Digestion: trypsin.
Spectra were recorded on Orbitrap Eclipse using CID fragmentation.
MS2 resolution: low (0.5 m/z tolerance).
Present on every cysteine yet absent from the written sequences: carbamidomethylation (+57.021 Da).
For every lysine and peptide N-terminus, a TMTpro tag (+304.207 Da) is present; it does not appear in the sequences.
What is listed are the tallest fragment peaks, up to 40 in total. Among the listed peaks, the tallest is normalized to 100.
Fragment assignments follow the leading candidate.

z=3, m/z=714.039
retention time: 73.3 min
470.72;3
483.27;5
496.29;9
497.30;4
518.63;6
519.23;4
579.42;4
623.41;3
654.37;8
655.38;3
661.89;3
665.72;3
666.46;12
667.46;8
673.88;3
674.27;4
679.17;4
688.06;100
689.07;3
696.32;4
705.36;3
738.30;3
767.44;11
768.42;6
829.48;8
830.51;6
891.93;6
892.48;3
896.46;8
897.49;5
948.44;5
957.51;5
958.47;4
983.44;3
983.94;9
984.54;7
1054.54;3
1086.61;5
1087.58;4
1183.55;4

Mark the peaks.
496.29 y4; 666.46 y6; 829.48 y7; 957.51 y8; 1086.61 y9; 654.37 b3; 767.44 b4; 896.46 b5; 1054.54 b7; 1183.55 b8; 983.94 b15^2; 497.30 y4 13C; 655.38 b3 13C; 768.42 b4 13C; 830.51 y7 13C; 897.49 b5 13C

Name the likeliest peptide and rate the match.
EYGIESAEQYGIHLAR (firm)

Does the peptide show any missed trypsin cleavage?
None.

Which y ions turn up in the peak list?
y4, y6, y7, y8 and y9.

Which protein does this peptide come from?
Uricase (KY5_6544, A0A291QJ10), residues 70 to 85.